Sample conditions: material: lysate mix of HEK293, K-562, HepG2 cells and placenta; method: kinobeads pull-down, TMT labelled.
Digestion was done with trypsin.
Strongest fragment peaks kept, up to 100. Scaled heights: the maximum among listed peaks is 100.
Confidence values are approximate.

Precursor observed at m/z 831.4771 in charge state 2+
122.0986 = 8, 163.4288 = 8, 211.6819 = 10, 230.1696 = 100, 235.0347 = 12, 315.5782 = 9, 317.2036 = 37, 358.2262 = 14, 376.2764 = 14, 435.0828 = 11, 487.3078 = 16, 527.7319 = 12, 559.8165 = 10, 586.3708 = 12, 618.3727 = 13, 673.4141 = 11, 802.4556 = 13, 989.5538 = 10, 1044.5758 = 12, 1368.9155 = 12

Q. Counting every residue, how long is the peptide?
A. 11 residues.

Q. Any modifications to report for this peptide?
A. Yes. Modification entry: a TMT 6/10/11-plex tag on the N-terminus and a TMT 6/10/11-plex tag on K11.

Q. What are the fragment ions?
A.
376.2764  y1 +K[+229.1629]
618.3727  y3 +QN
989.5538  y6 +EEL
317.2036  b1 +[+229.1629]-S
487.3078  b3 +LG
586.3708  b4 +V
673.4141  b5 +S
802.4556  b6 +E
1044.5758  b8 +EL
230.1696  whole tag

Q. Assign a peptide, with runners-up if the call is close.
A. [+229.1629]-SLGVSEELQNK[+229.1629]
Confidence: almost certain
Also possible: none

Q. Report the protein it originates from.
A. Tyrosine-protein kinase Mer (MERTK, Q12866), residues 566 to 576.

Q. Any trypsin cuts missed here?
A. There are none.